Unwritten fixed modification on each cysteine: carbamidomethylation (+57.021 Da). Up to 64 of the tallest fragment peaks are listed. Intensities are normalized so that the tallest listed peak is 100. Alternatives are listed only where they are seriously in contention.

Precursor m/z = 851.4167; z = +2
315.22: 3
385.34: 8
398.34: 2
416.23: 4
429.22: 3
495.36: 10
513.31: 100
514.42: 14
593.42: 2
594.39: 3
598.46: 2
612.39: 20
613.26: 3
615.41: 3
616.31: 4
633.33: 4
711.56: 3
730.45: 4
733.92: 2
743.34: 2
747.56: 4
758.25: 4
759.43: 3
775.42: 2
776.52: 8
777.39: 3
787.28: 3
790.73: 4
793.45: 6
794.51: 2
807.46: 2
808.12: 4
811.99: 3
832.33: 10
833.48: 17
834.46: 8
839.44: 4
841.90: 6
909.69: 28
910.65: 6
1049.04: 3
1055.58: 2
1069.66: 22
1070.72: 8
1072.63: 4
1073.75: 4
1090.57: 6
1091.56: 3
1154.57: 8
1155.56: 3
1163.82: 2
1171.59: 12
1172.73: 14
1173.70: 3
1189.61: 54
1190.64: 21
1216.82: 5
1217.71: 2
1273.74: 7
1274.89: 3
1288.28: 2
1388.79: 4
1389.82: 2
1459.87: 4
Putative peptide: NGAADGFCPTVVPPTAK
Match confidence: 99%
Modifications: only the fixed ones
Monoisotopic mass: 1700.8192 Da
Error: -0.2 ppm
Bond coverage: 10 of 16
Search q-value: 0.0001
Neutral mass: 1700.819 Da
Order taken from the database: N1-A3, P9-T10, P14-K17
Marked peaks: y4 at 416.23; b5 at 429.22; y5-H2O at 495.36; y5 at 513.31; y5 13C at 514.42; y6-H2O at 594.39; y6 at 612.39; y6 13C at 613.26; b7-H2O at 615.41; b7-NH3 at 616.31; b7 at 633.33; y7 at 711.56; y14 2+ at 730.45; b8-H2O at 775.42; b8 at 793.45; y9 at 909.69; y9 13C at 910.65; y10 at 1069.66; y10 13C at 1070.72; b11-H2O at 1072.63; b11 at 1090.57; b11 13C at 1091.56; b12-H2O at 1171.59; b12-NH3 at 1172.73; b12-NH3 13C at 1173.70; b12 at 1189.61; b12 13C at 1190.64; y11 at 1216.82; y11 13C at 1217.71; y12 at 1273.74; y12 13C at 1274.89; y13 at 1388.79; y13 13C at 1389.82; y14 at 1459.87

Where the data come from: The specimen is from Trypanosoma brucei brucei TREU927. Experimental condition: strain: TREU927; material: affinity-purified mitoribosomal small subunit assembly intermediate. Enzymatic digestion was performed using trypsin. Instrument of acquisition: LTQ Orbitrap Elite. The fragment scans are low resolution (about ±0.5 m/z).